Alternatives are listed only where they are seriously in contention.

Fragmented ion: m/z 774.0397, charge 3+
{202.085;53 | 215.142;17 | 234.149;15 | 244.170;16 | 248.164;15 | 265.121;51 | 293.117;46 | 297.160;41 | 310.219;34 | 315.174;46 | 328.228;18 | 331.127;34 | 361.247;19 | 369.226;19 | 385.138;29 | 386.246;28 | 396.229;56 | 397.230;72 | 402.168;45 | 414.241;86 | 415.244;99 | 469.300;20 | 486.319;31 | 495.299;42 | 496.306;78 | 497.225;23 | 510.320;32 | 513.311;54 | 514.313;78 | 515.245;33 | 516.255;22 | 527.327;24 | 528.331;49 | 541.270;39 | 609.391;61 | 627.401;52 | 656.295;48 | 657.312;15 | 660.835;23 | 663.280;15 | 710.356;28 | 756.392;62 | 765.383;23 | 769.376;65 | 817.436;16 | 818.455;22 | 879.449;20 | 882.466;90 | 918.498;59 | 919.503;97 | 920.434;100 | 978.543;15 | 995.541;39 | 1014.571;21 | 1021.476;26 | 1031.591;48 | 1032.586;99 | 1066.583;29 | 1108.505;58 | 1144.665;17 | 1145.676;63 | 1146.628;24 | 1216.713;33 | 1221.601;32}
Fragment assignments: 234.149 = y2 +SK; 541.270 = y5 +GSY; 656.295 = y6 +D; 769.376 = y7 +L; 882.466 = y8 +L; 995.541 = y9 +I; 1066.583 = y10 +A; 293.117 = b2 +YE; 663.280 = b11 2+; 978.543 = y9-NH3; 265.121 = a2
Best hit: YEEAEKDC[Carbamidomethyl]TQAILLDGSYSK
Estimated confidence: highly likely
Modifications: carbamidomethylation on C8
Theoretical neutral mass: 2319.0577 Da
Mass error: +17.1 ppm
Explained intensity: 17%
Cleavages seen: 8 of 19
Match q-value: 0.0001
Observed mass: 2319.097 Da
Residues the ladder does not order: Y1-E2, E3-Q10, G16-Y18, S19-K20

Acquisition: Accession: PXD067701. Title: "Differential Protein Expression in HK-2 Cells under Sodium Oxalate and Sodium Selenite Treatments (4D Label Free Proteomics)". The sample originates from Homo sapiens. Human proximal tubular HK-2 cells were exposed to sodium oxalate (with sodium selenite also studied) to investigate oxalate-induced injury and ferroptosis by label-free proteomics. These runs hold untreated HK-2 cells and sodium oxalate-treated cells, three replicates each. Sample conditions: strain: HK-2; material: cells. Proteolytic enzyme: trypsin. MS2 spectra: HCD, acquired on Q Exactive.